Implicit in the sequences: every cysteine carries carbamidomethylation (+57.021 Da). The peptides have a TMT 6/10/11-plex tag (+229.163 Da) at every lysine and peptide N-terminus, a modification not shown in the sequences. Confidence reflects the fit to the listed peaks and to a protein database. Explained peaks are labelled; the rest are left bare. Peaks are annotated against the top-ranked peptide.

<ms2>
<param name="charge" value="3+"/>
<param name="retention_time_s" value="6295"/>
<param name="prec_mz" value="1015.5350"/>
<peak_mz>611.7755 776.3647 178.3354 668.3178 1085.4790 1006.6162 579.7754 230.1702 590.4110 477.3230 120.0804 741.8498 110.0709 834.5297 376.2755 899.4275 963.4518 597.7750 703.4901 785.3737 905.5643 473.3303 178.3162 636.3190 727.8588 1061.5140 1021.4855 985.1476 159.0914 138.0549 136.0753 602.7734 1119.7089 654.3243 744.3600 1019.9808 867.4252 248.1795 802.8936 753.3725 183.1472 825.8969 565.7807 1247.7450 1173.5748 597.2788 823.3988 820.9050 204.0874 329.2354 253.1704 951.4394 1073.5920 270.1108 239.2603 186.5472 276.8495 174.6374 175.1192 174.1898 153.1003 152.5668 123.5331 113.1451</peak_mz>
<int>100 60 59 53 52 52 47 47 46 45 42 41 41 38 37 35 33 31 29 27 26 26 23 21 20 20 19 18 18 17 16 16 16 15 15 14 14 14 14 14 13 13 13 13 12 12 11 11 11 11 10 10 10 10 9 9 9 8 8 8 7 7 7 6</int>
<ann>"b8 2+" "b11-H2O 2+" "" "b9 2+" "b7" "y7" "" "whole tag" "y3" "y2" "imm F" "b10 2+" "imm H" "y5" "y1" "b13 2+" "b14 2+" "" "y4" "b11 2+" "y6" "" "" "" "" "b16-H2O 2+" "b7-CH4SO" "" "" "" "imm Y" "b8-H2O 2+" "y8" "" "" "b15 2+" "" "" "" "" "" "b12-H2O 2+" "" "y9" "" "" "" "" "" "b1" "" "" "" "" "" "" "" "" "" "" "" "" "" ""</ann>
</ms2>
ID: VMYM(+15.99)GEEHLFSVEQITAMLLTK - 0.55 / VM(+15.99)YMGEEHLFSVEQITAMLLTK - 0.40
Protein match: Heat shock protein 105 kDa (HSPH1, Q92598)

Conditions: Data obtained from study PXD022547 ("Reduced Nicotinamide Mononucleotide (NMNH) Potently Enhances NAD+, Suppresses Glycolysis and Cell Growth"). The biological material was derived from Homo sapiens. Recorded for this sample: material: cultured cells. The protease here was trypsin. Mass spectrometer Orbitrap Fusion Lumos, fragmentation HCD.